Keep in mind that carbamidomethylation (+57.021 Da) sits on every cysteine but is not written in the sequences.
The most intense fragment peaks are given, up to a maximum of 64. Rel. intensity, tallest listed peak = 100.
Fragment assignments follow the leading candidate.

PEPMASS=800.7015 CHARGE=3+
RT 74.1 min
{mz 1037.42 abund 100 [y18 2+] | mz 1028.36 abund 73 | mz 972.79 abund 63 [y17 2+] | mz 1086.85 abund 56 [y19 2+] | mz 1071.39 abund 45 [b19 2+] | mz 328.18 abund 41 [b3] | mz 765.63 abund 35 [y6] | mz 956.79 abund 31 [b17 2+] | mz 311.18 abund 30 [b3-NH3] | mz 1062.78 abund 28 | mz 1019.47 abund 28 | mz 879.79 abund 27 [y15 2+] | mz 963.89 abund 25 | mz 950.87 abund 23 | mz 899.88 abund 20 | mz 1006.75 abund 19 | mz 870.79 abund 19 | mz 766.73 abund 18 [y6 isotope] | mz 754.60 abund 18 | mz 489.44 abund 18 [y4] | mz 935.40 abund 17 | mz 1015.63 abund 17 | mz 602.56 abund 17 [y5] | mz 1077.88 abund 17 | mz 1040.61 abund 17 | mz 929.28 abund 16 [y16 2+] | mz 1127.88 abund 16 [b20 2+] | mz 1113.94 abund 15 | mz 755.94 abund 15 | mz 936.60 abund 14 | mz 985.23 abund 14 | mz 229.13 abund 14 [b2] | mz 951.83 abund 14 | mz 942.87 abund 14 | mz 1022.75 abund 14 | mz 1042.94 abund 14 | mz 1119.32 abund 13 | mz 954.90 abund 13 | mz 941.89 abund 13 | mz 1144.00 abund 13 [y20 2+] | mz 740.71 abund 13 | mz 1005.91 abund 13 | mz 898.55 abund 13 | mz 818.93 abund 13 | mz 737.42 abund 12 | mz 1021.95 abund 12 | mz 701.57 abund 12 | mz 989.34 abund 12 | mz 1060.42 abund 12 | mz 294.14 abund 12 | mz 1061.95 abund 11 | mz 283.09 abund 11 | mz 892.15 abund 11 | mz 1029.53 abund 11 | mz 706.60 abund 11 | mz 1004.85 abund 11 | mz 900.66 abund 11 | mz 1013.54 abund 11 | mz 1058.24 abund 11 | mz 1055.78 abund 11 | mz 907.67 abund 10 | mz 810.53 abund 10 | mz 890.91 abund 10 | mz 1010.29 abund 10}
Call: NNVESVSQTSSSTFEYITQLK with a calcium ion in place of two protons (+37.947 Da); the site is not settled, probability 40%
Neutral mass: 2399.083 Da

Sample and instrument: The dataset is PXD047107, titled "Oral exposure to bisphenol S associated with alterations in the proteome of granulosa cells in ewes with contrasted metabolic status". Taxon: Ovis aries. Sample details: strain: Ile-de-France; material: granulosa cells from preovulatory follicles; fraction: gel band 2. The peptides come from proteins digested with trypsin. The mass spectrometer was LTQ Orbitrap Velos. Fragments were measured at unit resolution, so match them within 0.5 m/z.